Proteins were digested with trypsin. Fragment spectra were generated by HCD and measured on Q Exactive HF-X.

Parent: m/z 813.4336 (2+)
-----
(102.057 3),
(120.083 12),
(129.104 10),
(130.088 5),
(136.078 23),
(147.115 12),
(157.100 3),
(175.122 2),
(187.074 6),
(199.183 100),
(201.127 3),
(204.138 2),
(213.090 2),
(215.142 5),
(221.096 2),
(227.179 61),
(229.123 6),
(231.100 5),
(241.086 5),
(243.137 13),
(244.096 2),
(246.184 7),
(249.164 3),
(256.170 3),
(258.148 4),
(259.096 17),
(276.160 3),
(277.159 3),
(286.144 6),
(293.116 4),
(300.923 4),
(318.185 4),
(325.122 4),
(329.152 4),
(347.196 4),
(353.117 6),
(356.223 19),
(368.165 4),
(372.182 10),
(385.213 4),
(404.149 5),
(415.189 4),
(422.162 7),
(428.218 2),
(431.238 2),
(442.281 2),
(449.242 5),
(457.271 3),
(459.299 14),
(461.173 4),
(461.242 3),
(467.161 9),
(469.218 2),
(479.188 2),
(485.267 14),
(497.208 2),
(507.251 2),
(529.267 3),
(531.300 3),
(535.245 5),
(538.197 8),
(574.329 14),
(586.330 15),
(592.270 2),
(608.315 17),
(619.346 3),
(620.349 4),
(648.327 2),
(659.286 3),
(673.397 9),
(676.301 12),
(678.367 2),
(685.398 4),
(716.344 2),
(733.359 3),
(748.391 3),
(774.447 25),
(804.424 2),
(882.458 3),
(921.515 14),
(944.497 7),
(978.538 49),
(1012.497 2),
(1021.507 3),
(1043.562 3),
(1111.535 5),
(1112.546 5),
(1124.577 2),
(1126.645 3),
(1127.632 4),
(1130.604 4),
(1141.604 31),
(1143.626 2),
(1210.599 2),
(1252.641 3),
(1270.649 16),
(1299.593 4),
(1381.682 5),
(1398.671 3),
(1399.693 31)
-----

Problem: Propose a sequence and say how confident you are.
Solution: IIEEYGFTVDNVVK - confident, 99%

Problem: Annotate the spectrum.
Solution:
102.057,imm E
120.083,imm F
129.104,y1-H2O+
130.088,y1-NH3+
136.078,imm Y
147.115,y1+
199.183,a2+
201.127,internal-TV
215.142,internal-IE-CO
221.096,internal-YG
227.179,b2+
231.100,internal-EE-CO
241.086,internal-EE-H2O
243.137,internal-IE
246.184,y2+
259.096,internal-EE
293.116,internal-EY
329.152,internal-VDN
356.223,b3+
368.165,internal-YGF
372.182,internal-IEE
404.149,internal-EEY-H2O
422.162,internal-EEY
428.218,internal-VDNV
457.271,a4+
459.299,y4+
469.218,internal-YGFT
485.267,b4+
497.208,internal-EYGF
535.245,internal-IEEY
574.329,y5+
648.327,b5+
673.397,y6+
774.447,y7+
804.424,parent-H2O++
921.515,y8+
978.538,y9+
1124.577,y10-NH3+
1141.604,y10+
1252.641,y11-H2O+
1270.649,y11+
1381.682,y12-H2O+
1399.693,y12+

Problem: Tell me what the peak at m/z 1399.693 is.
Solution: The peak at m/z 1399.693 is y12+: the last 12 residues (EEYGFTVDNVVK), charge 1+.

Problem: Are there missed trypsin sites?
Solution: None present.